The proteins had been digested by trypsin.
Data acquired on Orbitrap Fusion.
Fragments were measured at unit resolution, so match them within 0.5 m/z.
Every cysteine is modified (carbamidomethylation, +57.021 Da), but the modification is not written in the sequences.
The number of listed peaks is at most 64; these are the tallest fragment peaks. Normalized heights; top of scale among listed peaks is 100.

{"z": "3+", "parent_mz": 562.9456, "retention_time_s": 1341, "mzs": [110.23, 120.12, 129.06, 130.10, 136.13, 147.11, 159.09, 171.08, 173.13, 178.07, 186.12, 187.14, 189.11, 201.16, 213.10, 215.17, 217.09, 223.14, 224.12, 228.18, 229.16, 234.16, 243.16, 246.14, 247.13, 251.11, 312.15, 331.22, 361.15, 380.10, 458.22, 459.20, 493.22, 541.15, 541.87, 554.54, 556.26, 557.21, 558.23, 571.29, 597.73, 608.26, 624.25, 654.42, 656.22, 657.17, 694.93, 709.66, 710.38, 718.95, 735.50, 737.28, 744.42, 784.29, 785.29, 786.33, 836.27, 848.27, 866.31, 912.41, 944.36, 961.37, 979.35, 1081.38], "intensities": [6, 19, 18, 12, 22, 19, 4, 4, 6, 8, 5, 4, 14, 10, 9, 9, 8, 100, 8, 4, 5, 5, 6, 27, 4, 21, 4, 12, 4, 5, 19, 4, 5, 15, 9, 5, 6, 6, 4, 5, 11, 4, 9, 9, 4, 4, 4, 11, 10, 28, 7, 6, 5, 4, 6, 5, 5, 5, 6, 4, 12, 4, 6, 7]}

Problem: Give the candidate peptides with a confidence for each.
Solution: {"SYEILHDEELPDVK": 0.99}

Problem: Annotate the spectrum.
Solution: 223.14 -> a2; 718.95 -> y12(2+); 246.14 -> y2; 136.13 -> immonium Y; 251.11 -> b2; 458.22 -> y4; 147.11 -> y1; 129.06 -> y1-18; 541.15 -> y9(2+); 944.36 -> y8; 597.73 -> y10(2+); 654.42 -> y11(2+); 1081.38 -> y9; 493.22 -> b4; 380.10 -> b3; 571.29 -> y5; 229.16 -> y2-17; 228.18 -> y2-18; 361.15 -> y3; 459.20 -> y4 M+1

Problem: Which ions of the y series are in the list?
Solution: y1, y2, y3, y4, y5, y8, y9, y10, y11 and y12.